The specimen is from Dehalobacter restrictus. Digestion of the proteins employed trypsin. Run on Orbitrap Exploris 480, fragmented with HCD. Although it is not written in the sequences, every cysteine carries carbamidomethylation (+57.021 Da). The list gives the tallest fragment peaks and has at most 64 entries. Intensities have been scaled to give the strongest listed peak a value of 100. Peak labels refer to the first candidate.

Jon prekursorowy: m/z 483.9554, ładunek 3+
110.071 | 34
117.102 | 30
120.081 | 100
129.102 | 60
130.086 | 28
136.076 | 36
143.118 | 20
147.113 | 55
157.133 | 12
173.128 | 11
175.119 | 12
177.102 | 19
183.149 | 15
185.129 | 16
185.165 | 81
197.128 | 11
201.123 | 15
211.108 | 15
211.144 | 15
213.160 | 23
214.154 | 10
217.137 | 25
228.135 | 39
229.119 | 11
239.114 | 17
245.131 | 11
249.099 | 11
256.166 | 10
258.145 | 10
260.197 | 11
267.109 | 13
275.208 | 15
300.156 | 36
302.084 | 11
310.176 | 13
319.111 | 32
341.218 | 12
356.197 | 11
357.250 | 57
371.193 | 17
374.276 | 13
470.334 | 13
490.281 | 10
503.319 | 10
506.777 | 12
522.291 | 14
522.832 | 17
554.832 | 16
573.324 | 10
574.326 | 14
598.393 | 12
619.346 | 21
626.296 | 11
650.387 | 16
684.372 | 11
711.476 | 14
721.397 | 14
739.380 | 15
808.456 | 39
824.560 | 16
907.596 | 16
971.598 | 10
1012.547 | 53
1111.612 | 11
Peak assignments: imm. H = 110.071, y1-H2O+ = 129.102, y1-NH3+ = 130.086, y1+ = 147.113, a2+ = 185.165, b2+ = 213.160, y2+ = 260.197, y3+ = 357.250, y4+ = 470.334, y9-CH4SO++ = 522.832, y9++ = 554.832, y5+ = 598.393, y10++ = 619.346, b5+ = 626.296, y6+ = 711.476, b6+ = 739.380, y7+ = 824.560, y8-CH4SO+ = 907.596, y8+ = 971.598
ID: IVEHM[Oxidation]LLQLPLK (99%)
Modifications: oxidation on M5 | Elemental formula: C67H116N16O17S | Calculated monoisotopic mass: 1448.8425 Da | Precursor mass error: +1.3 ppm | Intensity explained: 37% | Backbone bonds with an ion: 10 of 11 | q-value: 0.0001 | Source protein: DUF177 domain-containing protein (GQ588_05550, A0A857DI27) | Protein positions: 115-126 | Neutral mass: 1448.844 Da